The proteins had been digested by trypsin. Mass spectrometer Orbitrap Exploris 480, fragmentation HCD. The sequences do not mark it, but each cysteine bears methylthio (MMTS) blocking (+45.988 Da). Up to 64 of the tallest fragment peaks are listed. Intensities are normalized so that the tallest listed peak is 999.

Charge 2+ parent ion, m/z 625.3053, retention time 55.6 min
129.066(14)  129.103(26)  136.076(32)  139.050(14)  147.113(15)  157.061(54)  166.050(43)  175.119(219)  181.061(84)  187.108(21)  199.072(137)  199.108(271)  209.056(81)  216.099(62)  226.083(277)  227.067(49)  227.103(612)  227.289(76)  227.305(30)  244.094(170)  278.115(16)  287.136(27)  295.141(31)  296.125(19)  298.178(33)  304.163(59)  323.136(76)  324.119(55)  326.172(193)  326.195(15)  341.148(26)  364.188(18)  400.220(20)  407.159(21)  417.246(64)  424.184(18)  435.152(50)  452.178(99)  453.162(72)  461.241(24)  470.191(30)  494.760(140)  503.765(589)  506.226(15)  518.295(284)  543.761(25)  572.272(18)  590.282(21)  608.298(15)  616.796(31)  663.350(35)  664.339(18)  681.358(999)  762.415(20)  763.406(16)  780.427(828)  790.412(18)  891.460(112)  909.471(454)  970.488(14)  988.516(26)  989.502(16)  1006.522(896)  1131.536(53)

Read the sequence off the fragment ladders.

The precursor is at m/z 625.3053, its charge is 2+, and its neutral mass is 1248.596 Da.

From the C-terminus, the y series, with water plus one proton (19.018) as its origin:
y1 175.119: +156.101 = R
y2 304.163: +129.044 = E
y3 417.246: +113.083 = L/I
y4 518.295: +101.049 = T
y5 681.358: +163.063 = Y
y6 780.427: +99.069 = V
y7 909.471: +129.044 = E
y8 1006.522: +97.051 = P
Going from the last y ion to the whole peptide (MH+): 243.08 = possibly D + Q, or E + N, or G + W

In the b series, reading runs from the N-terminus and begins at a proton (1.007):
b2 244.094: +243.087 = possibly D + Q, or E + N, or G + W
b3 341.148: +97.054 = P
b4 470.191: +129.043 = E

Sequence with mass gaps: {243.087}PEVYTLER. Read L as L or I.

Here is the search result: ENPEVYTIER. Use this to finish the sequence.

EN accounts for the 243.087 gap (calc. 243.086).
The peptide's calculated mass is 1248.599 Da.

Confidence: very high
Identified fragments: 136.076 Imm-Y | 175.119 y1 | 199.108 internal-PE-CO | 216.099 a2 | 226.083 b2-H2O | 227.067 b2-NH3 | 227.103 internal-PE | 244.094 b2 | 287.136 y2-NH3 | 304.163 y2 | 323.136 b3-H2O | 324.119 b3-NH3 | 326.172 internal-PEV | 341.148 b3 | 364.188 internal-VYT | 400.220 y3-NH3 | 417.246 y3 | 452.178 b4-H2O | 453.162 b4-NH3 | 470.191 b4 | 494.760 y8-H2O++ | 503.765 y8++ | 518.295 y4 | 590.282 internal-PEVYT | 616.796 prec-NH3++ | 663.350 y5-H2O | 664.339 y5-NH3 | 681.358 y5 | 762.415 y6-H2O | 763.406 y6-NH3 | 780.427 y6 | 891.460 y7-H2O | 909.471 y7 | 988.516 y8-H2O | 989.502 y8-NH3 | 1006.522 y8